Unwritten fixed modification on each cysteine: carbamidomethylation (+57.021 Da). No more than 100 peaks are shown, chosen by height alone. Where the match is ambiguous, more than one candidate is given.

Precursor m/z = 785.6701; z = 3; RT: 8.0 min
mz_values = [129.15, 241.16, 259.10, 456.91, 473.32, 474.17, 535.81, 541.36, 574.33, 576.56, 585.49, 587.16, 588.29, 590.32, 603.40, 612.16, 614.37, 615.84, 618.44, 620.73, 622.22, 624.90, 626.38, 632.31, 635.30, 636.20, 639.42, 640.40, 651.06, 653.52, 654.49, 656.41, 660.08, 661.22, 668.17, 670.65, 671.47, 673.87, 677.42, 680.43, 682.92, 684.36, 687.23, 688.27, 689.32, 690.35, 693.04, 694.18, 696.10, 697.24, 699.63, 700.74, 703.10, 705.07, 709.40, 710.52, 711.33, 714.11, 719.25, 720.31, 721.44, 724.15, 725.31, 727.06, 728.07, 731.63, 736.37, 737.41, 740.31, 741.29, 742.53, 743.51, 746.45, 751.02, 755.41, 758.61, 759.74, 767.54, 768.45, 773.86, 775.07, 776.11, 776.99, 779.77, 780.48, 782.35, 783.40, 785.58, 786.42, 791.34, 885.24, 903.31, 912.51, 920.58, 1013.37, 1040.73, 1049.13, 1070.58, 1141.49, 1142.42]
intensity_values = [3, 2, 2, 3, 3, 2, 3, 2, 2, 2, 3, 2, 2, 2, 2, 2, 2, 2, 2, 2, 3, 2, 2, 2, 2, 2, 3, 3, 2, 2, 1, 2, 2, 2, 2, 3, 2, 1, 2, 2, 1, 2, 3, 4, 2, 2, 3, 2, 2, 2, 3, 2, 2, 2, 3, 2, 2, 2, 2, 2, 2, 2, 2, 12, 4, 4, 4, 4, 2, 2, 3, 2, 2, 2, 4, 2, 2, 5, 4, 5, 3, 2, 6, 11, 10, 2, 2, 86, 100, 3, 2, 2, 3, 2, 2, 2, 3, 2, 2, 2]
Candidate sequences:
#1 EEEEEKEPGEVGTHNDNQER	tentative, 45%
#2 another sequence or form	tentative, 55%
Observed mass: 2353.988 Da
What each peak is:
b2 259.10
y5 661.22
y13++ 727.06
precursor-H2O+++ 779.77
b7 903.31
y7 912.51
y8 1013.37
y18++ 1049.13
y9 1070.58

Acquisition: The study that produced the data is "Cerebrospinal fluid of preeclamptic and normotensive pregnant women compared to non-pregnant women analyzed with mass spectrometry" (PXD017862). Sample: Homo sapiens. Enzymatic digestion was performed using trypsin. For these measurements the instrument was Orbitrap Fusion Lumos and fragmentation was done by HCD. The fragment scans are low resolution (about ±0.5 m/z).